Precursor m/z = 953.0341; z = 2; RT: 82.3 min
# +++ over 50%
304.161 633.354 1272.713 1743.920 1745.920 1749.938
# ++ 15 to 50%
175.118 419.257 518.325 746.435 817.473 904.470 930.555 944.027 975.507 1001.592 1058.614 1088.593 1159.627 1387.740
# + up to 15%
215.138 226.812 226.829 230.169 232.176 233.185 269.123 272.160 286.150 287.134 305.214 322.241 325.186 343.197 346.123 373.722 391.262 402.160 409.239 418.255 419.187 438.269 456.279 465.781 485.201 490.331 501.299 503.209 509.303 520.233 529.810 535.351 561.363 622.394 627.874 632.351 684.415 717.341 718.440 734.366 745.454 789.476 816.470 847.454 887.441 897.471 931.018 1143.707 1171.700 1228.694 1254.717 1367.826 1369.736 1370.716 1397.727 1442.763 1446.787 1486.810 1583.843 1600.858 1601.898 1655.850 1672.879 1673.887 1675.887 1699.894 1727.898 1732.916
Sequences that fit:
1) [+304.2071]-NVDLALAGITITDER - 99%
PTMs: a TMTpro tag on the N-terminus | Mass error: -0.2 ppm | Explained intensity: 65% | Cleavages seen: 13 of 14 | Order taken from the database: T10-I11
Explained peaks: y1 175.118 | int. IT 215.138 | int. GIT 272.160 | y2-H2O 286.150 | y2-NH3 287.134 | y2 304.161 | whole tag 305.214 | int. AGIT 343.197 | int. TDE 346.123 | a1 391.262 | y3-NH3 402.160 | y3 419.187 | b1 419.257 | a2 490.331 | b2-NH3 501.299 | y4-NH3 503.209 | b2 518.325 | y4 520.233 | b3 633.354 | y6-NH3 717.341 | a4 718.440 | y6 734.366 | b4 746.435 | a5 789.476 | b5 817.473 | y7 847.454 | y8-NH3 887.441 | y8 904.470 | b6 930.555 | precursor-H2O^2+ 944.027 | y9 975.507 | b7 1001.592 | b8 1058.614 | y10 1088.593 | a9 1143.707 | y11 1159.627 | b9 1171.700 | y12 1272.713 | b11-H2O 1367.826 | y13-H2O 1369.736 | y13-NH3 1370.716 | y13 1387.740 | y14 1486.810 | b13 1601.898

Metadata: The protease used was trypsin. Run on Orbitrap Fusion Lumos.